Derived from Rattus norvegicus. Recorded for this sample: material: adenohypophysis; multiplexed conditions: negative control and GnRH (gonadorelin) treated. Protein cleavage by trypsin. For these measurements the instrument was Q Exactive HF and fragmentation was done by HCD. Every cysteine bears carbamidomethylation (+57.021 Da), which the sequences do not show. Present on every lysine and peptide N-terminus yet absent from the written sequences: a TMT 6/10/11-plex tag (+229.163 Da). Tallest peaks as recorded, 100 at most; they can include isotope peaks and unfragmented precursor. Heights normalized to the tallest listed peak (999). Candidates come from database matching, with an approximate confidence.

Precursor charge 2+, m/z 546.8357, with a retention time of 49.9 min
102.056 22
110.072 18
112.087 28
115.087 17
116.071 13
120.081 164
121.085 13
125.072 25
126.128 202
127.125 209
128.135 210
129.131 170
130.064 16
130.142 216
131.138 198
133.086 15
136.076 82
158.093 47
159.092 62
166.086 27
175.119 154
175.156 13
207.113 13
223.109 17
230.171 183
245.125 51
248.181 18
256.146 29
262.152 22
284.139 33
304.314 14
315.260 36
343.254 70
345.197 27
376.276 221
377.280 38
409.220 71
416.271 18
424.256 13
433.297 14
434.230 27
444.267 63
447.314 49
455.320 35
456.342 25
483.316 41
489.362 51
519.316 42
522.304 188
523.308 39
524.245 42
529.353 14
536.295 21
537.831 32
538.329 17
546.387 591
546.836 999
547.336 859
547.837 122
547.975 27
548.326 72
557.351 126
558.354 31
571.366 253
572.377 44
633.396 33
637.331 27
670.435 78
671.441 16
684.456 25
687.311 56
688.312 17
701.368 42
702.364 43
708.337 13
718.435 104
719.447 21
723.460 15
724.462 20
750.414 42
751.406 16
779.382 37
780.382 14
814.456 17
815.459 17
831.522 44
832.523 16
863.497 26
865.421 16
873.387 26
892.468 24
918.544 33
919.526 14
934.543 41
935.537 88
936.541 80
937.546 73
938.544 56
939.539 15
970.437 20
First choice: LLDFLSR 99%
Molecular formula: C48[13C]4H86N11[15N]O13; Monoisotopic mass: 1091.6542 Da; Explained intensity: 61%; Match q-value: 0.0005; Observed mass: 1091.657 Da; Residues whose order the peaks leave open: none
Fragment assignments:
m/z 546.836: precursor++
m/z 547.336: precursor++ iso1
m/z 571.366: b3
m/z 130.142: reporter ion
m/z 128.135: reporter ion
m/z 127.125: reporter ion
m/z 126.128: reporter ion
m/z 131.138: reporter ion
m/z 522.304: y4
m/z 230.171: whole tag
m/z 129.131: reporter ion
m/z 120.081: immonium F
m/z 175.119: y1
m/z 547.837: precursor++ iso2
m/z 718.435: b4
m/z 343.254: b1
m/z 245.125: y2-NH3
m/z 158.093: y1-NH3
m/z 831.522: b5
m/z 750.414: y6
m/z 523.308: y4 iso1
m/z 315.260: a1
m/z 918.544: b6
m/z 537.831: precursor-H2O++
m/z 112.087: immonium R-NH3
m/z 637.331: y5
m/z 456.342: b2
m/z 262.152: y2
m/z 538.329: precursor-H2O++ iso1
m/z 832.523: b5 iso1
m/z 121.085: immonium F iso1